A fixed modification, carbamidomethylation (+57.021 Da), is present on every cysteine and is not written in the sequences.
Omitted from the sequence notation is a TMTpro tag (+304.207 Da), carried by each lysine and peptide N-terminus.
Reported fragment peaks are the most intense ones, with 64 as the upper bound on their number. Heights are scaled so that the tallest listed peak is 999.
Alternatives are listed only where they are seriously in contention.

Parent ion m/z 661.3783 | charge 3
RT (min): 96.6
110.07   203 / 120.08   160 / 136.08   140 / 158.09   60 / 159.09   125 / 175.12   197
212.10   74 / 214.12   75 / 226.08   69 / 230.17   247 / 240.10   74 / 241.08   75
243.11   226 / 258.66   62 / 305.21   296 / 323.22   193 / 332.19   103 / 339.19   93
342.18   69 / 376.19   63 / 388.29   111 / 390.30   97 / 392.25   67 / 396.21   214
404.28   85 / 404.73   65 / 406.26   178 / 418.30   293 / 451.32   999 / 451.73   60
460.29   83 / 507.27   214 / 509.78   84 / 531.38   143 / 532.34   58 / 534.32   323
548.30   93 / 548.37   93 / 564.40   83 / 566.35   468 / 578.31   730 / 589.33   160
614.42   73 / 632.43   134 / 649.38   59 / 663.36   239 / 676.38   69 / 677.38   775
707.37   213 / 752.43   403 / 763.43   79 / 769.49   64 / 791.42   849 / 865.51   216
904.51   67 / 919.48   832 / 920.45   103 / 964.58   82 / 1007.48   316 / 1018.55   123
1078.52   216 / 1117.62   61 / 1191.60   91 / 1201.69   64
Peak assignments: y1 (451.32) | y2 (566.35) | y3 (752.43) | y4 (865.51) | y5 (964.58) | b1 (392.25) | b2 (507.27) | b3 (578.31) | b4 (677.38) | b5 (791.42) | b6 (919.48) | b7 (1018.55) | b8 (1117.62) | a4 (649.38) | a5 (763.43) | internal VN (214.12) | internal NQ (243.11) | internal VNQ (342.18) | W immonium (159.09) | tag ion (305.21)
Peptide: SN[Deamidated]AVNQVVLWDK
Estimated confidence: 0.99
Close rivals: nothing close
Elemental formula: C77[13C]14H146N18[15N]4O26
Calculated monoisotopic mass: 1981.1130 Da
Explained intensity: 54%
Cleavages seen: 11 of 11
Observed mass: 1981.113 Da

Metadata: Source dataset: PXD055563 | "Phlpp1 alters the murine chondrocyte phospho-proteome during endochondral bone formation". The sample comes from Mus musculus. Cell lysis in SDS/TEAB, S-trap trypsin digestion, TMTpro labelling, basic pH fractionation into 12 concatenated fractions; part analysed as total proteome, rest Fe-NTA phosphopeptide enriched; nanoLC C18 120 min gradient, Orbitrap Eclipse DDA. Proteolysis was carried out with trypsin.